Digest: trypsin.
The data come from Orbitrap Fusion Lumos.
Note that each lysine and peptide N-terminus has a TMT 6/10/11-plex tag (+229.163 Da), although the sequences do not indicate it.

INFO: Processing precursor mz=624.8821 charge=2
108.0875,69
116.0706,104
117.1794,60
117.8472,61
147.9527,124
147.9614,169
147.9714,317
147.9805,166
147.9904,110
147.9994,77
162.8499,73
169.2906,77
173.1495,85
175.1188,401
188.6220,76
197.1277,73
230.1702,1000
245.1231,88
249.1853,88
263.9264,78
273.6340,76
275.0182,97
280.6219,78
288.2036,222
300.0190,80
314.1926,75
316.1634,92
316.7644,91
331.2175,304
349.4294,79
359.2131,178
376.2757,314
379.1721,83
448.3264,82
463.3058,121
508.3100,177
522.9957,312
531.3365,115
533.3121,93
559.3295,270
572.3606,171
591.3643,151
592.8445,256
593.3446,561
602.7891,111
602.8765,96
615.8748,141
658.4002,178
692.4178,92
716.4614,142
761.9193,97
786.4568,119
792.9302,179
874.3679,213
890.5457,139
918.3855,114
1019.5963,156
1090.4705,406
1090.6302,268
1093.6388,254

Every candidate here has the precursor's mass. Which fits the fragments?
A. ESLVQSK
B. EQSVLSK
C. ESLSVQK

Choose A, ESLVQSK. In terms of matched b and y ions, the counts are 8 for A, 5 for B and 4 for C.

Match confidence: strong, 90%
Marked peaks:
ion	m/z
intact tag	230.17
a1	331.22
b1	359.21
y1	376.28
y2	463.31
a3	531.34
b3	559.33
y3	591.36
precursor-H2O++	615.87
b4	658.40
b5	786.46
y6	890.55